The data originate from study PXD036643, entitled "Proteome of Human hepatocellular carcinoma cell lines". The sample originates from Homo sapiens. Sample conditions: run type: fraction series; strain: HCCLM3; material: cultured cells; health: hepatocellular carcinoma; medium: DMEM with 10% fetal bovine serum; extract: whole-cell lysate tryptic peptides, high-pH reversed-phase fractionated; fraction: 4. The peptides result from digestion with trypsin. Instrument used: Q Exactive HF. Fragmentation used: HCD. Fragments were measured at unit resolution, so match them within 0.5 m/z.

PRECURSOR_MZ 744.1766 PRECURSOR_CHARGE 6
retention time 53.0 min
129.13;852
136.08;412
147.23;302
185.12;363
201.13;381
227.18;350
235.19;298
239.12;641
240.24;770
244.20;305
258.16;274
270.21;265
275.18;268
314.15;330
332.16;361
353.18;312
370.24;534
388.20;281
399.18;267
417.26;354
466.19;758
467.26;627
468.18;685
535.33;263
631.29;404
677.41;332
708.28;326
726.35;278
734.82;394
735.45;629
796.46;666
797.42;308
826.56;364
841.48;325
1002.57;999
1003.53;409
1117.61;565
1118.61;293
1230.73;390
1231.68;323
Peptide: IRQPSVDLTDDDQTSSVPHSAISDIMSSDQETYSC(+57.02)KPHGR
Confidence: 60%
Not ruled out: n/a
Peak identities:
- immonium Y, 136.08
- y3^2+, 185.12
- b2, 270.21
- a3, 370.24
- b7^2+, 399.18
- y4, 466.19
- b7, 796.46
- b7 13C, 797.42
- y14^2+, 826.56
- y7, 841.48